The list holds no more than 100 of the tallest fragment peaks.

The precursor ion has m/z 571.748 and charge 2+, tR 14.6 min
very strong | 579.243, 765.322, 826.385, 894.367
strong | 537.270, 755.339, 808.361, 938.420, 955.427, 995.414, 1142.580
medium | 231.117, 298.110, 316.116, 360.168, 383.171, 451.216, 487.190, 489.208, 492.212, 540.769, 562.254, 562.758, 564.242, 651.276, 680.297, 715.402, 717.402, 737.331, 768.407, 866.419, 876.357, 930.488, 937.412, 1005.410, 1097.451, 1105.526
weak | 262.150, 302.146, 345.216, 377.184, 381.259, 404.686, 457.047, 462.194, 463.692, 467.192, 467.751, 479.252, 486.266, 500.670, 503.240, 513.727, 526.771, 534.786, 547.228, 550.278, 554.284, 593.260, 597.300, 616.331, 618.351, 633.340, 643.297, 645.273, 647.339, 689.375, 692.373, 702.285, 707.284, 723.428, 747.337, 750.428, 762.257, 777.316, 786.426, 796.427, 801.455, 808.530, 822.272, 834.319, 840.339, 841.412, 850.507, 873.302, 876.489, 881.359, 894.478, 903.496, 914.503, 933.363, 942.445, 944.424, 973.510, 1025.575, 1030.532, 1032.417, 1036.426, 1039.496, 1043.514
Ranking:
1. FTEWSDDSR: confident
Mods: none
Calculated mass: 1141.4676 Da
Order not shown by the fragments: S8-R9
Fragment ions: 262.150: y2, 377.184: y3, 492.212: y4, 579.243: y5, 765.322: y6, 383.171: y6++, 894.367: y7, 995.414: y8, 564.242: b4, 651.276: b5, 876.357: y7-H2O, 489.208: y8-H2O++, 231.117: b2-H2O

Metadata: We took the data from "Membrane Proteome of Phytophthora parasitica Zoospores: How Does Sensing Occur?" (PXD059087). Source organism: Phytophthora nicotianae. Experimental condition: material: zoospore flagella membrane fraction; time: zoospore stage; medium: V8 liquid medium, then 2% water agar for 7 days, zoospores released in water; extract: membrane-enriched (Mem-PER), SDS-PAGE gel band in-gel tryptic digest. The proteins underwent trypsin digestion. Instrument used: timsTOF Pro.